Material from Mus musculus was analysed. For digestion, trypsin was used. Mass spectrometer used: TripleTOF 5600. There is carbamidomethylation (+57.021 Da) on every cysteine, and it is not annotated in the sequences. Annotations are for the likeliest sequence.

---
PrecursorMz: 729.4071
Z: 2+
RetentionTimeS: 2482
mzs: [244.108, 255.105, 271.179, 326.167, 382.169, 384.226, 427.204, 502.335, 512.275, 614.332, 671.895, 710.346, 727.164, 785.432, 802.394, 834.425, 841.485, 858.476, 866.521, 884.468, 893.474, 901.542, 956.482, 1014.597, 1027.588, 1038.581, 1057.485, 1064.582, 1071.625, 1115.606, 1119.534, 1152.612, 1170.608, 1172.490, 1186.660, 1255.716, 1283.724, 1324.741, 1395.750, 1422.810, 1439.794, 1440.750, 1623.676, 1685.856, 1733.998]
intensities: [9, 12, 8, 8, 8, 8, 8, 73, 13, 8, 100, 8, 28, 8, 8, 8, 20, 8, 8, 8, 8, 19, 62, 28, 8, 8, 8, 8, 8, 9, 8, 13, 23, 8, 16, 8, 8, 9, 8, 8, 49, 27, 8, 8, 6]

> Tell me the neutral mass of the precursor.
Using (m/z − 1.00728) × 2, the mass is 1456.800 Da.

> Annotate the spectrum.
y_4 = 502.335; y_9 = 1014.597; y_12²⁺ = 671.895; b_6 = 614.332; b_9 = 956.482; b_11 = 1170.608; y_2-NH3 = 271.179; b_11-H2O = 1152.612

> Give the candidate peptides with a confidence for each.
DRATLGINDTLIR 99%